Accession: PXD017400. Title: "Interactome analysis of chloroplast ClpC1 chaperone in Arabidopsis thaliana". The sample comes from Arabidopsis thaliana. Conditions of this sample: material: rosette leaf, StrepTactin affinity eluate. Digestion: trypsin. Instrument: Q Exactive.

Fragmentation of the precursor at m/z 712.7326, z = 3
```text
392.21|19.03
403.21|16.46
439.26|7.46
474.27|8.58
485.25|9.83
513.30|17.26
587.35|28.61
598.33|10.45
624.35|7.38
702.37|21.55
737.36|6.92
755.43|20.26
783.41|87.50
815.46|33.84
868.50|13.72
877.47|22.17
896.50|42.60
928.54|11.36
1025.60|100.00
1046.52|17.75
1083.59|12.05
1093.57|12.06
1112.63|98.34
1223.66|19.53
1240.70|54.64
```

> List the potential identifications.
1. ARDAALNAIQSPLLDIGIER - 99%

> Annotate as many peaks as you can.
474.27,y4
587.35,y5
702.37,y6
815.46,y7
928.54,y8
1025.60,y9
513.30,y9^2
1112.63,y10
1240.70,y11
485.25,b5
598.33,b6
783.41,b8
392.21,b8^2
896.50,b9
1223.66,y11-NH3
1093.57,b11-H2O
868.50,a9

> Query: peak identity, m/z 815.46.
The ion at m/z 815.46 is y7, corresponding to the last 7 residues (LDIGIER), charge 1+.

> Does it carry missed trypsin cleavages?
Yes, 1: after R2.

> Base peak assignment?
At m/z 1025.60: y9, corresponding to the last 9 residues (PLLDIGIER), charge 1+.